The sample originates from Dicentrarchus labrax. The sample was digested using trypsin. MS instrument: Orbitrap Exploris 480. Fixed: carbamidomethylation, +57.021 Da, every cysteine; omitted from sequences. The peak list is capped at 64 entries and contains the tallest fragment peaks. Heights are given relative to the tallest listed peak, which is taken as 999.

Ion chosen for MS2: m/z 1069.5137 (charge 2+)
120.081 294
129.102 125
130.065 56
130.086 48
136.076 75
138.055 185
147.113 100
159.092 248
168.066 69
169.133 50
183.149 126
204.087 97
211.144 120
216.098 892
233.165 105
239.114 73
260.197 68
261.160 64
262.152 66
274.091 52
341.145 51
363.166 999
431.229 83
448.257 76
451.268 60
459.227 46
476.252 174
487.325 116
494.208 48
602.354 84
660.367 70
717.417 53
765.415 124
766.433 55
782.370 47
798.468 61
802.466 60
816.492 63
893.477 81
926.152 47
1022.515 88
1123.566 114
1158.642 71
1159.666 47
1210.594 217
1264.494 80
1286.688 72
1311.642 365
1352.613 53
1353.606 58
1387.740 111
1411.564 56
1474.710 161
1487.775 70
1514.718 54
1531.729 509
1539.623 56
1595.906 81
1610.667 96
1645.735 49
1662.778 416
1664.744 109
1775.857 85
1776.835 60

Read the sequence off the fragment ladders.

Given a precursor m/z of 1069.5137 and a charge of 2+, the neutral mass equals 2137.013 Da.

y series read C-terminus first; origin at water plus a proton (19.018):
y1 147.113: +128.095 = K
y2 260.197: +113.084 = L/I
y4 487.325: +227.128 = a gap that fits A + R, or L/I + N, or Q + V (order open)
y5 602.354: +115.029 = D
y6 765.415: +163.061 = Y
y7 893.477: +128.062 = Q
y8 1022.515: +129.038 = E
y9 1123.566: +101.051 = T
y10 1210.594: +87.028 = S
y11 1311.642: +101.048 = T
y12 1474.710: +163.068 = Y
y13 1531.729: +57.019 = G
y14 1662.778: +131.049 = M
y15 1775.857: +113.079 = L/I
Step from the last y ion to MH+: 362.16 = a gap (residues unknown)

b ions: N-terminus first, starting mass one proton (1.007):
b2 216.098: +215.091 = a gap that fits N + T, or Q + S (order open)
b3 363.166: +147.068 = F
b4 476.252: +113.086 = L/I

From these steps alone: (215.091 Da)FLMGYTSTEQYD(227.128 Da)LK. Each L may be isoleucine.

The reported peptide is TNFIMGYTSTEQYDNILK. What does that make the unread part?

- TN: calculated 215.091, observed 215.091
- NI: calculated 227.127, observed 227.128
Calculated mass 2137.004 Da; observed 2137.013 Da.

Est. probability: 99%
Identified fragments: 120.08 -> immonium F | 129.10 -> y(1)-H2O | 130.09 -> y(1)-NH3 | 136.08 -> immonium Y | 147.11 -> y(1) | 216.10 -> b(2) | 233.17 -> internal-FI-CO | 260.20 -> y(2) | 261.16 -> internal-FI | 363.17 -> b(3) | 448.26 -> a(4) | 459.23 -> b(4)-NH3 | 476.25 -> b(4) | 487.33 -> y(4) | 602.35 -> y(5) | 765.42 -> y(6) | 893.48 -> y(7) | 1022.52 -> y(8) | 1123.57 -> y(9) | 1210.59 -> y(10) | 1311.64 -> y(11) | 1474.71 -> y(12) | 1514.72 -> y(13)-NH3 | 1531.73 -> y(13) | 1645.74 -> y(14)-NH3 | 1662.78 -> y(14) | 1775.86 -> y(15)
Likely also present: TSSEAFHSCEQFQAPLVQNEVVQTLEVK [z=3] - 717.42 -> y(6) | 1158.64 -> y(10) | 1264.49 -> b(11) | 1286.69 -> y(11) | 1411.56 -> b(12) | 1539.62 -> b(13) | 1595.91 -> y(14)